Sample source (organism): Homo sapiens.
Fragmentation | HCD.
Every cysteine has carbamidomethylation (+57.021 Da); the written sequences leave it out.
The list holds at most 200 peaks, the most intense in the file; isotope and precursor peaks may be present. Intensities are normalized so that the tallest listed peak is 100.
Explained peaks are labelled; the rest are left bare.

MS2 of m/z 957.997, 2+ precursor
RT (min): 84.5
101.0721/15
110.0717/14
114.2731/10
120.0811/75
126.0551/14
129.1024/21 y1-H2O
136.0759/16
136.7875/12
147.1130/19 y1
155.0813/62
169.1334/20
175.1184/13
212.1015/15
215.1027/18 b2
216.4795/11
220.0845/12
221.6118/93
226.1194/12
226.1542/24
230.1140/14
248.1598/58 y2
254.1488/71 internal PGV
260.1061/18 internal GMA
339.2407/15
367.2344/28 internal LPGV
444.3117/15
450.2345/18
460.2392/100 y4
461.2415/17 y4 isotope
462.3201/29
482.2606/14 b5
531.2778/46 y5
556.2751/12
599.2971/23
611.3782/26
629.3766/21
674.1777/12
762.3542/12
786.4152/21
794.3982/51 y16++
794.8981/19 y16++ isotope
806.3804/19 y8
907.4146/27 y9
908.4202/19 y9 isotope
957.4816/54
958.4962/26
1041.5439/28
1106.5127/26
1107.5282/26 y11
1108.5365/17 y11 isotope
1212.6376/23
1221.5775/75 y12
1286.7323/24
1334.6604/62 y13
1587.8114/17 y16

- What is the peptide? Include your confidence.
  VDLPGVINTVTSGMAPDTK (0.99)

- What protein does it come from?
  Dynamin-like GTPase OPA1, mitochondrial (OPA1, O60313), residues 397 to 415.

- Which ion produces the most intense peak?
  Identity of m/z 460.2392: y4 - the last 4 residues (PDTK), charge 1+.

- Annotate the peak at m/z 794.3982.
  m/z 794.3982 is identified as y16++, representing the last 16 residues (PGVINTVTSGMAPDTK), charge 2+.

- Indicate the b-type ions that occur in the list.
  b2 and b5.